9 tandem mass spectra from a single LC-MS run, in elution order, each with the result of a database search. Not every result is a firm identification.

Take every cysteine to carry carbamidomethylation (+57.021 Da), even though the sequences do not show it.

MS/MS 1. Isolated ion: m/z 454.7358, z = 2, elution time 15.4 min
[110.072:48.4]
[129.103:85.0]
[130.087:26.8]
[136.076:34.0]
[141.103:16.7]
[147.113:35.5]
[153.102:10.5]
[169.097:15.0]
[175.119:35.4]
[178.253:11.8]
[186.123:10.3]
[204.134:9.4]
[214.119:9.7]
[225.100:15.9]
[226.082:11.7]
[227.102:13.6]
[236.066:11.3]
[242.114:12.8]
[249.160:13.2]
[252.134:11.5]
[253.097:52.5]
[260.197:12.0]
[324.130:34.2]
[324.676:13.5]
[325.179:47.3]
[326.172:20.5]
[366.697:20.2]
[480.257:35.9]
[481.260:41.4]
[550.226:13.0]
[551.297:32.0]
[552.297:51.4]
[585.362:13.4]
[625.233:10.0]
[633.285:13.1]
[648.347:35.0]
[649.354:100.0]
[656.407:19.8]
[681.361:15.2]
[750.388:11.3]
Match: ASTPAAAYR via the M+1 peak (99%)
Annotated peaks: y6 13C = 649.354, y5 13C = 552.297, y6++ 13C = 325.179, y4 = 480.257, y1 = 175.119, y6 = 648.347, imm Y = 136.076, y5 = 551.297, y6++ = 324.676, b3-H2O = 242.114

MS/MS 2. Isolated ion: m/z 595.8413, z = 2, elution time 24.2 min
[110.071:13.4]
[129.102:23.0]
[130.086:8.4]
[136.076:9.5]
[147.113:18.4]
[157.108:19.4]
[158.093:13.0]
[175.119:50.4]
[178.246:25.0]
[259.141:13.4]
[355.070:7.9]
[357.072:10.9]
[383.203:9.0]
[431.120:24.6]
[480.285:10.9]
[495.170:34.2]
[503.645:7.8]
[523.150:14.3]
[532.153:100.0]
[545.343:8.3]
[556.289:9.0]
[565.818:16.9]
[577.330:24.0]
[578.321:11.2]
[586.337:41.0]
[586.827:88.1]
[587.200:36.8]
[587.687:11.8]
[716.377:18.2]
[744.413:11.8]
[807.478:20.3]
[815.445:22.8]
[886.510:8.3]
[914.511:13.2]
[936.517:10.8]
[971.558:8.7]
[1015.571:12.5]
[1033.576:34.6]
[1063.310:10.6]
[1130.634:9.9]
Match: RPEYVAVVTR via the M+1 peak (99%)
Annotated peaks: precursor-NH3++ = 586.827, y1 = 175.119, precursor-H2O++ = 586.337, y9 = 1033.576, b7 = 815.445, y7 = 807.478, y1-H2O = 157.108, b6 = 716.377, y2-NH3 = 259.141, b8 = 914.511, y1-NH3 = 158.093, b9 = 1015.571, y8 = 936.517, imm Y = 136.076, b3 = 383.203, y5 = 545.343

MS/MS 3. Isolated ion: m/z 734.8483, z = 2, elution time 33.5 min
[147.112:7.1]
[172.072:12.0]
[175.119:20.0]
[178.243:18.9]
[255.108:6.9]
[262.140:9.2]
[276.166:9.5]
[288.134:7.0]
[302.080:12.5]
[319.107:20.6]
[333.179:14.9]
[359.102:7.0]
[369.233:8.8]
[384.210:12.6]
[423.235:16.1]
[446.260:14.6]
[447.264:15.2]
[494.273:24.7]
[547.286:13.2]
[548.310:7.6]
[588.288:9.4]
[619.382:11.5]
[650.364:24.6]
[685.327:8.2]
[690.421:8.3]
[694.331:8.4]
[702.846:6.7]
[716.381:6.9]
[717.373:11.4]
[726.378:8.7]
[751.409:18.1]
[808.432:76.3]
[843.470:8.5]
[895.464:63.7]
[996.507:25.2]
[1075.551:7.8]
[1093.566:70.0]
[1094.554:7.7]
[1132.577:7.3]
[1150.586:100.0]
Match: GNM(+15.99)GPTSGTGVAFTR (99%)
Annotated peaks: y12 = 1150.586, y8 = 808.432, y11 = 1093.566, y9 = 895.464, y10 = 996.507, y4 = 494.273, y6 = 650.364, b3 = 319.107, y1 = 175.119, y7 = 751.409, y3 = 423.235, y11++ = 547.286, b3-NH3 = 302.080, b2 = 172.072, y2 = 276.166, y11-H2O = 1075.551, y12-H2O = 1132.577, b4-NH3 = 359.102, b3-CH4SO = 255.108, precursor-CH4SO++ = 702.846

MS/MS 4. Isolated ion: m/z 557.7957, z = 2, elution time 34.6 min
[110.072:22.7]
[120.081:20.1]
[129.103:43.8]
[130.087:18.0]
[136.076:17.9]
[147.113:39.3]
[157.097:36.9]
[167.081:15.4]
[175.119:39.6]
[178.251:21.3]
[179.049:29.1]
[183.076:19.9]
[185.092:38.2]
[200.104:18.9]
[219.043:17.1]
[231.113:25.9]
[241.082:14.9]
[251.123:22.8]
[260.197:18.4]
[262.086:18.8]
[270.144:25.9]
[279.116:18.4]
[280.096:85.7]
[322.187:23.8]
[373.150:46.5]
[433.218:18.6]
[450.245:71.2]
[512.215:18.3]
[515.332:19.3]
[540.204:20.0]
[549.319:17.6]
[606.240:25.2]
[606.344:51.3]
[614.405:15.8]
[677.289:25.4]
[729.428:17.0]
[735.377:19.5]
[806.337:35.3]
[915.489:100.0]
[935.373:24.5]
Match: AQGEDVVAGIR (99%)
Annotated peaks: y9 = 915.489, y1 = 175.119, b2-NH3 = 183.076, y5 = 515.332, b2 = 200.104, y7 = 729.428, y6 = 614.405

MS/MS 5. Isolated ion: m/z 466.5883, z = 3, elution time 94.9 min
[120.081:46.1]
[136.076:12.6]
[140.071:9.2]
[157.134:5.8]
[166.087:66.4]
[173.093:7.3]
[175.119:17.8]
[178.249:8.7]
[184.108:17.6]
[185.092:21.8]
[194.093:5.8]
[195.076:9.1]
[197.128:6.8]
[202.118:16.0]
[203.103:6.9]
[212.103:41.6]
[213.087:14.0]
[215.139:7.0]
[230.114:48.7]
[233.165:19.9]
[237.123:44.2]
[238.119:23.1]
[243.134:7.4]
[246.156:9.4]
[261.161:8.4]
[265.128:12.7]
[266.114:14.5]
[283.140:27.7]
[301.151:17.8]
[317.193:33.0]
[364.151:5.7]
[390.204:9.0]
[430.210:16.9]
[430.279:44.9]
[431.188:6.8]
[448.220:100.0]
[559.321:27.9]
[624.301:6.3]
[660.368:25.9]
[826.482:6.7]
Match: FLEYALTELAAR via the M+1 peak (99%)
Annotated peaks: imm F = 120.081, y4 = 430.279, y3 = 317.193, y5 = 559.321, y6 = 660.368, a2 = 233.165, y1 = 175.119, imm Y = 136.076, y2 = 246.156, b3 = 390.204, b2 = 261.161, y8-H2O = 826.482, b5 = 624.301, int(EYA) = 364.151

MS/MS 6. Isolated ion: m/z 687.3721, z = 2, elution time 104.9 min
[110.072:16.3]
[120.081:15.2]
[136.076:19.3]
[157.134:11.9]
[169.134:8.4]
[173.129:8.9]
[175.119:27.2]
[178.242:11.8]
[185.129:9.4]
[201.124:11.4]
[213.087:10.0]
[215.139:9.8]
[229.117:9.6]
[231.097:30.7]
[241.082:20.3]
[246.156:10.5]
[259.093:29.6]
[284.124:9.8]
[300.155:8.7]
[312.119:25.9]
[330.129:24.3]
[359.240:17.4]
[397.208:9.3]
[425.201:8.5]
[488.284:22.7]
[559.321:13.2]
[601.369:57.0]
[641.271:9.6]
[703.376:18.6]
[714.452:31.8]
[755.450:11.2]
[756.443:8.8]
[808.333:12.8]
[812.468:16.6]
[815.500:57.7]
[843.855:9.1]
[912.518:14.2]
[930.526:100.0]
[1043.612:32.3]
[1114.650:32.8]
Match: EEALDTILELAR via the M+1 peak (99%)
Annotated peaks: y8 = 930.526, y7 = 815.500, y5 = 601.369, y10 = 1114.650, y9 = 1043.612, y6 = 714.452, a2 = 231.097, b2 = 259.093, y1 = 175.119, b3-H2O = 312.119, b3 = 330.129, y4 = 488.284, b2-H2O = 241.082, y3 = 359.240, y8-H2O = 912.518, int(AL-CO) = 157.134, int(LD-CO) = 201.124, y2 = 246.156, int(TI) = 215.139, int(LD) = 229.117, int(AL) = 185.129, int(ALD) = 300.155, b4-H2O = 425.201

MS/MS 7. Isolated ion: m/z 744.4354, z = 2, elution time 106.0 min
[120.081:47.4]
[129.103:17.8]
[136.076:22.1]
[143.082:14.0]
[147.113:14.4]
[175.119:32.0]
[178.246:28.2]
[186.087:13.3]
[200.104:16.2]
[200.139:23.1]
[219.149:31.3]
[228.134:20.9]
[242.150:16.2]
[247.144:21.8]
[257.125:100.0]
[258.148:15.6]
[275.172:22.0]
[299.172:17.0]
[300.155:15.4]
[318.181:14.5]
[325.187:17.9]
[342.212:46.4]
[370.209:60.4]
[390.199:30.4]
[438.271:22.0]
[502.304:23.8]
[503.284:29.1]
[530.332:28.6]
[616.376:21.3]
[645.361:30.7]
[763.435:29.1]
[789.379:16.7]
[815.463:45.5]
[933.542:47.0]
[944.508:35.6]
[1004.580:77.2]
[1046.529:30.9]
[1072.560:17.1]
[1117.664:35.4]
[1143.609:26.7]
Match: AANLIAGIFLLDQK via the M+1 peak (99%)
Annotated peaks: b3 = 257.125, y9 = 1004.580, b4 = 370.209, imm F = 120.081, y8 = 933.542, a4 = 342.212, y10 = 1117.664, y3 = 390.199, y6 = 763.435, y4 = 503.284, int(NL-CO) = 200.139, y2 = 275.172, int(NL) = 228.134, y1-H2O = 129.103, int(ANL) = 299.172, int(IAG) = 242.150, y2-NH3 = 258.148, int(GIF) = 318.181, y1 = 147.113, b2 = 143.082, int(AN) = 186.087

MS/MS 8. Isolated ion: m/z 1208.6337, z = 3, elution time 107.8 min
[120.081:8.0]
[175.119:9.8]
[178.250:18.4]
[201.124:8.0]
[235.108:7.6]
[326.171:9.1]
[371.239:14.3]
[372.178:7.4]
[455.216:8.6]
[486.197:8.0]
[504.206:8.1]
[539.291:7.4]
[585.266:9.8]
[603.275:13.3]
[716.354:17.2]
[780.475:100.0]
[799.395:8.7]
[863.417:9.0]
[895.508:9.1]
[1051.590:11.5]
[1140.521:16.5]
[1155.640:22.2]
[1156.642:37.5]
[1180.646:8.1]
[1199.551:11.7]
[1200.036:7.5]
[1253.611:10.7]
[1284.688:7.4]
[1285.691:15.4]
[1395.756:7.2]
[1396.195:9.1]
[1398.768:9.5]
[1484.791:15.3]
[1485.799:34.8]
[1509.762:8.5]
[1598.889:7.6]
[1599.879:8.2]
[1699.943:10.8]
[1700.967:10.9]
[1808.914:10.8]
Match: DFGTTVLVGTPSYILHLAEVAEEEGVDPQALPVR via the M+1 peak (60%); other (40%)
Annotated peaks: y7 = 780.475, b7-H2O = 716.354, y3 = 371.239, b6-H2O = 603.275, y10 = 1051.590, y17 = 1808.914, y1 = 175.119, y8 = 895.508, y14 = 1509.762, b5-H2O = 504.206, y11 = 1180.646, imm F = 120.081, int(TV) = 201.124, a2 = 235.108

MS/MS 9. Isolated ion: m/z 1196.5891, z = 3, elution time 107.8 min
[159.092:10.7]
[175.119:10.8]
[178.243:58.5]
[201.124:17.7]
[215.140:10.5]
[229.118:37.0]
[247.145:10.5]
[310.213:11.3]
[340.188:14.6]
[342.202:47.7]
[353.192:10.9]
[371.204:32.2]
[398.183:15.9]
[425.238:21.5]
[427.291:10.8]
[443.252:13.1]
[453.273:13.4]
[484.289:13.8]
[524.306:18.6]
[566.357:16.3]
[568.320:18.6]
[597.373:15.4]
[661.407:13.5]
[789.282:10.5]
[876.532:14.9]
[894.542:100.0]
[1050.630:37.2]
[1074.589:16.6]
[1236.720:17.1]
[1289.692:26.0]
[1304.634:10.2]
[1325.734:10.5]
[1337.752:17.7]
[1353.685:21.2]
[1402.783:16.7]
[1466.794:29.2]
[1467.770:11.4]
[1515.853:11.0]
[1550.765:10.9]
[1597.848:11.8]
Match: LDLLTVDGSGGGTGMSPWNMMETWGVPSILLHSK via the M+1 peak (85%); other (15%)
Annotated peaks: y8 = 894.542, b3 = 342.202, y10 = 1050.630, b2 = 229.118, y3 = 371.204, y13 = 1466.794, a2 = 201.124, y12 = 1337.752, y11 = 1236.720, int(PWN) = 398.183, y5 = 597.373, y8-H2O = 876.532, y4 = 484.289, int(PSILLH) = 661.407, int(DLLT) = 443.252, y14 = 1597.848, y3-H2O = 353.192, int(LLTV) = 427.291, imm W = 159.092, int(LT) = 215.140

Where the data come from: Biological source: Moorella thermoacetica ATCC 39073. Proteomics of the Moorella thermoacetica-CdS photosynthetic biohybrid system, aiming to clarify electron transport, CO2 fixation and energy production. Recorded for this sample: strain: ATCC 39073. Peptides were produced with trypsin as the protease. The measurements used Orbitrap Fusion Lumos as the mass spectrometer and HCD for fragmentation.